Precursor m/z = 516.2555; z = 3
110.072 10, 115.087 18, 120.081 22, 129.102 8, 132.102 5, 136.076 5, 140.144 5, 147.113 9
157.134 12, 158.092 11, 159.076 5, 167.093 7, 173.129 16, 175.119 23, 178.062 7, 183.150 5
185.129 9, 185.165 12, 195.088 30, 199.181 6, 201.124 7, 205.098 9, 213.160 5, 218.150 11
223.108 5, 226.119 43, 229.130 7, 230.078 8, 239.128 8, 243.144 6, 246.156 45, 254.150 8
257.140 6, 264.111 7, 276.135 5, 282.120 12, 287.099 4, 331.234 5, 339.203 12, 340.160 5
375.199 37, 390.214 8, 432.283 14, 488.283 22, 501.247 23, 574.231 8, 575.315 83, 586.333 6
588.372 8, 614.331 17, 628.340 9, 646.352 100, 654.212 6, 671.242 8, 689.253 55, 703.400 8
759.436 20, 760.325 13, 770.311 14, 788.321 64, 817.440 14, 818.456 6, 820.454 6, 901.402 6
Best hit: GHSYEDVLASIEAR (confidence 99%)
PTMs: none
Molecular formula: C66H103N19O24
Matched intensity: 66%
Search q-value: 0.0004
Precursor neutral mass: 1545.745 Da
Peak assignments:
110.072 10 [Imm-H], 115.087 18 [none], 120.081 22 [none], 129.102 8 [none], 132.102 5 [none], 136.076 5 [Imm-Y], 140.144 5 [none], 147.113 9 [none]
157.134 12 [int. LA-CO], 158.092 11 [y1-NH3], 159.076 5 [int. AS], 167.093 7 [a2], 173.129 16 [int. SI-CO], 175.119 23 [y1], 178.062 7 [none], 183.150 5 [none]
185.129 9 [int. LA], 185.165 12 [int. VL-CO], 195.088 30 [b2], 199.181 6 [none], 201.124 7 [int. SI], 205.098 9 [none], 213.160 5 [int. VL], 218.150 11 [none]
223.108 5 [none], 226.119 43 [none], 229.130 7 [y2-NH3], 230.078 8 [none], 239.128 8 [none], 243.144 6 [none], 246.156 45 [y2], 254.150 8 [none]
257.140 6 [none], 264.111 7 [b3-H2O], 276.135 5 [none], 282.120 12 [b3], 287.099 4 [none], 331.234 5 [none], 339.203 12 [none], 340.160 5 [none]
375.199 37 [y3], 390.214 8 [none], 432.283 14 [none], 488.283 22 [y4], 501.247 23 [none], 574.231 8 [b5], 575.315 83 [y5], 586.333 6 [none]
588.372 8 [none], 614.331 17 [none], 628.340 9 [y6-H2O], 646.352 100 [y6], 654.212 6 [none], 671.242 8 [b6-H2O], 689.253 55 [b6], 703.400 8 [none]
759.436 20 [y7], 760.325 13 [a7], 770.311 14 [b7-H2O], 788.321 64 [b7], 817.440 14 [none], 818.456 6 [none], 820.454 6 [none], 901.402 6 [b8]

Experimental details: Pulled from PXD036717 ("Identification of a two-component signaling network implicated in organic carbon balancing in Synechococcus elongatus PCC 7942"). Organism: Synechococcus elongatus PCC 7942 = FACHB-805. APEX2 proximity labeling with biotin phenol and H2O2, streptavidin enrichment, SDS-PAGE, in-gel trypsin digestion; nanoLC C18 with Easy-nLC 1000, Q Exactive, top-15 DDA with HCD. Experimental condition: strain: PCC 7942; material: cells; genotype: sucrose export strain (CscB-SPS); extract: streptavidin-enriched biotinylated proteins; comparison: ManS-APEX2 bait versus parent strain without fusion. Protein digestion was performed with trypsin. The mass spectrometer was Q Exactive. Multiply charged fragments may be listed at their singly charged m/z, since the data were charge-deconvoluted.